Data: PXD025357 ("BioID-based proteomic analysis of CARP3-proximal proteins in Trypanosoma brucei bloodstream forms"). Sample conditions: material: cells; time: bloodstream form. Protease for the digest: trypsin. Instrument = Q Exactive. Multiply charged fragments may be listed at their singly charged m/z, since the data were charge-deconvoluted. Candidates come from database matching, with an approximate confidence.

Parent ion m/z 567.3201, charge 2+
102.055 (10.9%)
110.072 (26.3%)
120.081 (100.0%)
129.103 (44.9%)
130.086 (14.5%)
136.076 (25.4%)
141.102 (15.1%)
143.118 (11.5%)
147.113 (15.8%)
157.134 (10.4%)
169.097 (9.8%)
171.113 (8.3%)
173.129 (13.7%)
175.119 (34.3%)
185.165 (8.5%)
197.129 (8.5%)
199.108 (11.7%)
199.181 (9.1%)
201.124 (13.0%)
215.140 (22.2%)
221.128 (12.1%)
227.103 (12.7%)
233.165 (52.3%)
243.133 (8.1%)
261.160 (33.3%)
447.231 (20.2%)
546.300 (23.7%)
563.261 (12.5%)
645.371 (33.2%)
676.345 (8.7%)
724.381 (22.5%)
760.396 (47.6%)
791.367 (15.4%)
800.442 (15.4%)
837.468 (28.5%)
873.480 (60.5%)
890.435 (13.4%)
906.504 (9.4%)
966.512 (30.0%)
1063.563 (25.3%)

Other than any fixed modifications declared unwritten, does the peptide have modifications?
No modifications to list.

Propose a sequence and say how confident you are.
FLLDVVSQGR - near certain

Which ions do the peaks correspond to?
120.081 imm(F), 175.119 y1, 233.165 a2, 261.160 b2, 447.231 y4, 546.300 y5, 645.371 y6, 760.396 y7, 873.480 y8

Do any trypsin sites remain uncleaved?
Count: 0.

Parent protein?
RRM domain-containing protein (Tb10.70.3550, Q38BL8), residues 460 to 469.

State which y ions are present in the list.
y1, y4, y5, y6, y7 and y8.

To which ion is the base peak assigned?
The identity of the m/z 120.081 peak is imm(F): the immonium ion of phenylalanine.